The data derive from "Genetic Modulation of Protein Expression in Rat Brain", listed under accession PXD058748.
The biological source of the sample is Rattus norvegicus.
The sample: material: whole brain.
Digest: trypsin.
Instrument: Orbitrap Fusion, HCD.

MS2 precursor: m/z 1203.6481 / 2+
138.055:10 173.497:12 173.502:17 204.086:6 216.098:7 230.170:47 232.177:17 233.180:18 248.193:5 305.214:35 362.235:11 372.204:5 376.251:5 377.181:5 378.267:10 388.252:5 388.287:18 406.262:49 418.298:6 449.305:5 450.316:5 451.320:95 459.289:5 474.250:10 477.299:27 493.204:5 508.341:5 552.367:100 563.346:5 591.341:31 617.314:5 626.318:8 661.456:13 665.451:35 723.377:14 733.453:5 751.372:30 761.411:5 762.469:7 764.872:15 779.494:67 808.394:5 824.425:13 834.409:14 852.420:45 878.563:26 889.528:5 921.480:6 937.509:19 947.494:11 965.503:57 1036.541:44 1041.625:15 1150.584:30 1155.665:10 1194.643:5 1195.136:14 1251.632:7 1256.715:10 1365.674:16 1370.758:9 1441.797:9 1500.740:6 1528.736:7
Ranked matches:
1) (+304.21)-TANC(+57.02)TLANTNYVNITK(+304.21), probability 0.99
Mods: a TMTpro tag on the N-terminus, carbamidomethylation on C4 and a TMTpro tag on K16
Chemical formula: C91[13C]14H174N24[15N]4O33S
Mass error: -2.2 ppm
Explained intensity: 77%
Bonds covered: 15 of 15
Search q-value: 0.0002
Protein: Potassium voltage-gated channel subfamily A member 2 (Kcna2, P63142)
Neutral mass: 2405.282 Da
Stretches of unproven order: none
Fragment ions:
mz,ion
451.320,y1
552.367,y2
665.451,y3
779.494,y4
878.563,y5
1041.625,y6
1155.665,y7
1256.715,y8
1370.758,y9
1441.797,y10
406.262,b1
477.299,b2
591.341,b3
751.372,b4
852.420,b5
965.503,b6
1036.541,b7
1150.584,b8
1251.632,b9
1365.674,b10
1528.736,b11
762.469,y4-NH3
459.289,b2-H2O
834.409,b5-H2O
947.494,b6-H2O
378.267,a1
449.305,a2
563.346,a3
723.377,a4
824.425,a5
937.509,a6
1500.740,a11
1194.643,precursor-H2O(2+)
1195.136,precursor-NH3(2+)
216.098,int NT
377.181,int NYV
493.204,int NTNY
305.214,tag ion